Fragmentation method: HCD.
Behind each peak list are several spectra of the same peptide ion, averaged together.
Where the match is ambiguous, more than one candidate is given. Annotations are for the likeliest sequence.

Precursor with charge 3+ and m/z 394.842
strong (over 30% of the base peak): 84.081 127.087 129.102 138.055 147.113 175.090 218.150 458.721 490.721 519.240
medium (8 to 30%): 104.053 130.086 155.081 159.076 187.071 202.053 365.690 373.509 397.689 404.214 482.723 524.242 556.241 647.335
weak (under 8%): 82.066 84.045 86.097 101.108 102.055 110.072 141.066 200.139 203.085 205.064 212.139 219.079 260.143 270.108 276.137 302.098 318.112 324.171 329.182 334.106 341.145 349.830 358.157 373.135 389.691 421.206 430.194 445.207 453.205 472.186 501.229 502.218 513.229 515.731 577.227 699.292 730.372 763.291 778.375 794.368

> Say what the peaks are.
147.113 y1 +K, 218.150 y2 +A, 404.214 y4 +GE, 519.240 y5 +N[+0.9840], 647.335 y6 +K, 324.171 y6++, 778.375 y7 +M, 389.691 y7++, 482.723 y9++ +GE, 556.241 y10++ +M[+15.9949], 219.079 b2 +AM[+15.9949], 129.102 y1-H2O, 130.086 y1-NH3, 200.139 y2-H2O, 329.182 y3-H2O, 501.229 y5-H2O, 502.218 y5-NH3, 445.207 y8-H2O++, 524.242 y10-CH4SO++, 155.081 b2-CH4SO, 341.145 b4-CH4SO, 472.186 b5-CH4SO, 373.509 parent-CH4SO+++, 302.098 int. N[+0.9840]GE, 318.112 int. GEM, 334.106 int. M[+15.9949]GE, 373.135 int. N[+0.9840]GEA, 430.194 int. KN[+0.9840]GE, 84.045 immonium E-H2O, 84.081 immonium K-NH3, 101.108 immonium K, 102.055 immonium E, 104.053 immonium M

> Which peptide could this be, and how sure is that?
1. AM[+15.9949]GEMKN[+0.9840]GEAK | 90%
2. AMGEM[+15.9949]KN[+0.9840]GEAK | 10%
Localization is not certain.

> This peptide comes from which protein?
Pole-localizer protein TmaR (tmaR, P0A8M6), residues 99 to 109.

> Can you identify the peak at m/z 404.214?
The signal at m/z 404.214 corresponds to y4, namely the last 4 residues (GEAK), charge 1+.

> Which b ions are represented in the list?
b2.

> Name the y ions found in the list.
y1, y2, y4, y5, y6, y7, y9 and y10.